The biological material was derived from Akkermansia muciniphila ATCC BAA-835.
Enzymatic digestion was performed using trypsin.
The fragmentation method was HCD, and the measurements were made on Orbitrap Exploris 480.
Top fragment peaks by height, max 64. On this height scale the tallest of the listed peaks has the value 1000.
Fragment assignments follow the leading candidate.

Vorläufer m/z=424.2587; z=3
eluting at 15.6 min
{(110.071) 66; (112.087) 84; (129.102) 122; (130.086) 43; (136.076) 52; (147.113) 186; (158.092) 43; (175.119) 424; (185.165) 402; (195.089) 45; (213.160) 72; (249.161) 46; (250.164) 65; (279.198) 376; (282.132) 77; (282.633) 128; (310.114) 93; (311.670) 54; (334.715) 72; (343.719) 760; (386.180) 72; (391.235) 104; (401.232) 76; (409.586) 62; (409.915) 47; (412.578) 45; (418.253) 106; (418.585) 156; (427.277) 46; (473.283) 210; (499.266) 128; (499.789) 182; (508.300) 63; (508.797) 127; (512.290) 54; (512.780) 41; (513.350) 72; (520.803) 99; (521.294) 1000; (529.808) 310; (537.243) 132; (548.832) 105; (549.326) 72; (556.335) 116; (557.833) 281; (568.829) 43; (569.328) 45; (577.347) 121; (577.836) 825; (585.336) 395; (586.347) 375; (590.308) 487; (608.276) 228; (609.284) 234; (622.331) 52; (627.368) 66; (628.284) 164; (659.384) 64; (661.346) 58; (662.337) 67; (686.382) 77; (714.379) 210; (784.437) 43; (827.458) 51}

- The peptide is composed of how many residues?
  10 residues in total.

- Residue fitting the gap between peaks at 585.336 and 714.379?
  The gap equals 129.043 and corresponds to glutamate (E), which has a residue mass of 129.043.

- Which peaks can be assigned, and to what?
  175.119 (y1), 279.198 (y4(2+)), 343.719 (y5(2+)), 401.232 (y6(2+)), 529.808 (y8(2+)), 586.347 (y9(2+)), 391.235 (y9(3+)), 213.160 (b2), 585.336 (b5), 714.379 (b6), 827.458 (b7), 548.832 (b9(2+)), 158.092 (y1-NH3), 427.277 (y3-NH3), 334.715 (y5-H2O(2+)), 784.437 (y6-NH3), 520.803 (y8-H2O(2+)), 521.294 (y8-NH3(2+)), 577.347 (y9-H2O(2+)), 577.836 (y9-NH3(2+)), 185.165 (a2), 686.382 (a6), 418.253 (precursor-H2O(3+)), 418.585 (precursor-NH3(3+)), 112.087 (imm(R-NH3))

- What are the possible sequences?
  VITRDELLRR [99%]